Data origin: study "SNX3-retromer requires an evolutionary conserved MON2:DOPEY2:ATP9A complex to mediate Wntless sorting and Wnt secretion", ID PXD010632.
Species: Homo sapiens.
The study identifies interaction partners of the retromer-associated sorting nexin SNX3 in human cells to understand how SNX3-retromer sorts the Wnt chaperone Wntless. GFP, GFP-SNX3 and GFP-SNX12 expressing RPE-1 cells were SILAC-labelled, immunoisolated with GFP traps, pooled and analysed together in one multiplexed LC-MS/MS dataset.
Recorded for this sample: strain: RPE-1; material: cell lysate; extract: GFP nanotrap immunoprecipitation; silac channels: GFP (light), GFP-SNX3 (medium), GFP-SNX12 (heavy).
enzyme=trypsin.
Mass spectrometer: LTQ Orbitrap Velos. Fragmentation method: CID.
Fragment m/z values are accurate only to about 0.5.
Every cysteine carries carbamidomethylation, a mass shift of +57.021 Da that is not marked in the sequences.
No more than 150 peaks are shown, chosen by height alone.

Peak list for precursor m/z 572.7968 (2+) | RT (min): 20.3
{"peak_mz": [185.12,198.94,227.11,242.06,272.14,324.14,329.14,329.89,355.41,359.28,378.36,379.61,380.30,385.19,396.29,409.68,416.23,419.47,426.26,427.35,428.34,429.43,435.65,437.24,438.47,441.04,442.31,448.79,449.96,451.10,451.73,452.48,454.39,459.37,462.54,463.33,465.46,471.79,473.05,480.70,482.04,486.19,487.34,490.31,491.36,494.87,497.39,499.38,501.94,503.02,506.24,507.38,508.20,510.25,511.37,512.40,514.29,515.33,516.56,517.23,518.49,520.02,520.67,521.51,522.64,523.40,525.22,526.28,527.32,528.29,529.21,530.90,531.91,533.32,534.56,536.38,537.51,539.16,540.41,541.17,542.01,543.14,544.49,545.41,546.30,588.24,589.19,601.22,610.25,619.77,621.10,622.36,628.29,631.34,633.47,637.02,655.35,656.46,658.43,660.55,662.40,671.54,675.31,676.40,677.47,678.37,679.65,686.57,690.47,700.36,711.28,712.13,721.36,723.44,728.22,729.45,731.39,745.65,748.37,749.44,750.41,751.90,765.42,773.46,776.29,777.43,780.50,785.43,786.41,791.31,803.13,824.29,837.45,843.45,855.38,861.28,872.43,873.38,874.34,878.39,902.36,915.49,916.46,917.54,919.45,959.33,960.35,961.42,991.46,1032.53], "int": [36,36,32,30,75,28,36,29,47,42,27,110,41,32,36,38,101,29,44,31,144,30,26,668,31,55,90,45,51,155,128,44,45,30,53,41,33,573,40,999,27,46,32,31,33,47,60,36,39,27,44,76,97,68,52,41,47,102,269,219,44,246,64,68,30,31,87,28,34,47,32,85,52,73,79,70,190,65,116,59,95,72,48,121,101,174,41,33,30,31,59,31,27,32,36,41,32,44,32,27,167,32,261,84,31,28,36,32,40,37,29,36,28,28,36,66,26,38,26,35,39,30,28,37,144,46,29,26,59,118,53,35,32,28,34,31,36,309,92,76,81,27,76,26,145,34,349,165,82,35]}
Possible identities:
  AISPTSATSSGR(+10) (0.99)
Modified residues: a heavy SILAC label on R12
Molecular formula: C39[13C]6H79N11[15N]4O19
Calculated monoisotopic mass: 1143.5759 Da
Explained intensity: 42%
Order not shown by the fragments: G11-R12
Peak identities:
242.06,y2
329.14,y3
416.23,y4
517.23,y5
588.24,y6
675.31,y7
776.29,y8
873.38,y9
437.24,y9^2
960.35,y10
480.70,y10^2
537.51,y11^2
272.14,b3
628.29,b7
855.38,y9-H2O
428.34,y9-H2O^2
471.79,y10-H2O^2
610.25,b7-H2O
711.28,b8-H2O
442.31,a5
589.19,y6+i
676.40,y7+i
777.43,y8+i
874.34,y9+i
961.42,y10+i